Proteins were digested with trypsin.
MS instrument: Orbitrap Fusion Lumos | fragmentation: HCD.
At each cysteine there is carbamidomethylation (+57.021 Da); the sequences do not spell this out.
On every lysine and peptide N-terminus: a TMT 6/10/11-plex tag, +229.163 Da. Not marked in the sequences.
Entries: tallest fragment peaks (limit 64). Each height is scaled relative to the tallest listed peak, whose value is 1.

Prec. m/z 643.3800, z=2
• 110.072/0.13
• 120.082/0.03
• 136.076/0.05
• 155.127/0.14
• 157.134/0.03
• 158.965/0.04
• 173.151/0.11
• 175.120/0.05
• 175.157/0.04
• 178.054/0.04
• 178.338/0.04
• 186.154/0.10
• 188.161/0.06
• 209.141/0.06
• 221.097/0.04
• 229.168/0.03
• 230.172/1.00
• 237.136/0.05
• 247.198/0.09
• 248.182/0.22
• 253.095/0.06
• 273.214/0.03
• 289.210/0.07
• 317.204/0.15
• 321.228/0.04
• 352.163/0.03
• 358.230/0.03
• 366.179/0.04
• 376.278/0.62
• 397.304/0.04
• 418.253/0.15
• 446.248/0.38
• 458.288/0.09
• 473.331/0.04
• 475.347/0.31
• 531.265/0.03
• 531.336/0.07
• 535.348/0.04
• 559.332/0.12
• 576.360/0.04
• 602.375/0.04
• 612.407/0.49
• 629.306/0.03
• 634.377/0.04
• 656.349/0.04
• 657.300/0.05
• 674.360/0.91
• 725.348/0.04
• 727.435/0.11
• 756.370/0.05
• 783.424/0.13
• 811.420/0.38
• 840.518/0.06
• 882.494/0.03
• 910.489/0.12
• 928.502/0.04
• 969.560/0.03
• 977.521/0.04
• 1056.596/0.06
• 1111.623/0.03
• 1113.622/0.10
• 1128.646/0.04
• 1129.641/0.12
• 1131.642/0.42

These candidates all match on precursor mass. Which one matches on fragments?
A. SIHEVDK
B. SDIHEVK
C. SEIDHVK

The answer is C, SEIDHVK.

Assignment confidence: secure, 99%
Interpreted peaks:
110.072,Imm-H
209.141,int(HV-CO)
230.172,tag ion
237.136,int(HV)
253.095,int(DH)
289.210,a1
317.204,b1
352.163,int(DHV)
366.179,int(IDH)
376.278,y1
418.253,a2
446.248,b2
475.347,y2
531.336,a3
559.332,b3
612.407,y3
634.377,precursor-H2O(2+)
656.349,b4-H2O
674.360,b4
727.435,y4
783.424,a5
811.420,b5
840.518,y5
882.494,a6
910.489,b6
969.560,y6